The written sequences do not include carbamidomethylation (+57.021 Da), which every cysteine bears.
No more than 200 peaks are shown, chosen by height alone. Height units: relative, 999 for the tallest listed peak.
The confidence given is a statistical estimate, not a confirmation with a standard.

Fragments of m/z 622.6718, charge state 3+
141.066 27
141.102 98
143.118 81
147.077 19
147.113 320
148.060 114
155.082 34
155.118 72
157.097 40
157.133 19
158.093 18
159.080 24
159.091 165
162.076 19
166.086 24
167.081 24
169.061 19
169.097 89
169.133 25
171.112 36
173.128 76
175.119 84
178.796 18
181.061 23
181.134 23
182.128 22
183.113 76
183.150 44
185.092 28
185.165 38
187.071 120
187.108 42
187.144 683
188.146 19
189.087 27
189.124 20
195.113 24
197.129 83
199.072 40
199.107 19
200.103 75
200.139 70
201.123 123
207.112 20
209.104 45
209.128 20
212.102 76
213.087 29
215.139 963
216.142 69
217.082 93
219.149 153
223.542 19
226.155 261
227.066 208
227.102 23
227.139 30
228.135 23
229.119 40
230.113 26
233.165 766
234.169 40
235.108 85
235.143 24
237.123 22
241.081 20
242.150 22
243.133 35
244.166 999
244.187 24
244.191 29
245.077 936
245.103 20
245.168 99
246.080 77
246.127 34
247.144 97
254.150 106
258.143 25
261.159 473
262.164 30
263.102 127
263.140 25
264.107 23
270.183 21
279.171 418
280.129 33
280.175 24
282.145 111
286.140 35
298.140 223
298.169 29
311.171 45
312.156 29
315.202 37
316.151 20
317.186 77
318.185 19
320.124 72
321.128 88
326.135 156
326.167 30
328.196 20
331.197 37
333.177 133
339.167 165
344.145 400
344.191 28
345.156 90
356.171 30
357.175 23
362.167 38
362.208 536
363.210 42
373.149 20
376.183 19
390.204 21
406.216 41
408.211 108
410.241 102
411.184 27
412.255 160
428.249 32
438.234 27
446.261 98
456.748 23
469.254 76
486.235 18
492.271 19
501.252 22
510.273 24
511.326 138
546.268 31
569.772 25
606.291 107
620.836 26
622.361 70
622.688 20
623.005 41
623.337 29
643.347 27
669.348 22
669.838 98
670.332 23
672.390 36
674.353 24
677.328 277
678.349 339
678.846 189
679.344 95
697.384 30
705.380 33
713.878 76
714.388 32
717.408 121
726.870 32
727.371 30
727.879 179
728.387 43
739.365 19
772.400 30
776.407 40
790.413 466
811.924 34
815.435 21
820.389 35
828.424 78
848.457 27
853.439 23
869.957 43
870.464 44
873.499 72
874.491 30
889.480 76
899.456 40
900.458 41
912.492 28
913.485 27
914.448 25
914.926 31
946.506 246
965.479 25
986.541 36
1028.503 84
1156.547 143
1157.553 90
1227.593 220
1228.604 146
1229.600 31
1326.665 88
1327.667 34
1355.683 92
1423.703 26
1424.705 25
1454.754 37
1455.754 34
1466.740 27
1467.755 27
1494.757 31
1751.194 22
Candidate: KAQEAWRIWADVPAPK
Estimated confidence: 0.90
Mods: none
Theoretical neutral mass: 1864.9948 Da
Precursor mass error: -0.7 ppm
Cleavages seen: 11 of 15
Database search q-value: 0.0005
Protein match: Alpha-aminoadipic semialdehyde dehydrogenase (ALDH7A1, A0A9L0R3Y5)
Location: 121-136
Taxon: Equus caballus
Neutral mass: 1864.994 Da
Labelled peaks: 244.166 = y2, 678.349 = b11²⁺, 147.113 = y1, 226.155 = y2-H2O, 678.846 = b11²⁺ 13C, 727.879 = b12²⁺, 159.091 = Imm-W, 412.255 = y4, 511.326 = y5, 669.838 = b11-NH3²⁺, 679.344 = b11²⁺ 13C2, 1355.683 = b11, 183.113 = b2-NH3, 200.139 = b2, 311.171 = b3-NH3, 728.387 = b12²⁺ 13C, 776.407 = b13²⁺, 1454.754 = b12, 315.202 = y3, 1455.754 = b12 13C, 811.924 = b14²⁺, 705.380 = y12²⁺, 697.384 = y7, 227.139 = y2-NH3, 620.836 = b10²⁺, 510.273 = b5-H2O, 853.439 = b7-NH3, 669.348 = b11-H2O²⁺, 182.128 = b2-H2O, 328.196 = b3, 492.271 = b8²⁺

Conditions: Sampled organism(s): Equus caballus. The enzyme used for digestion was trypsin. Which fragmentation method? HCD.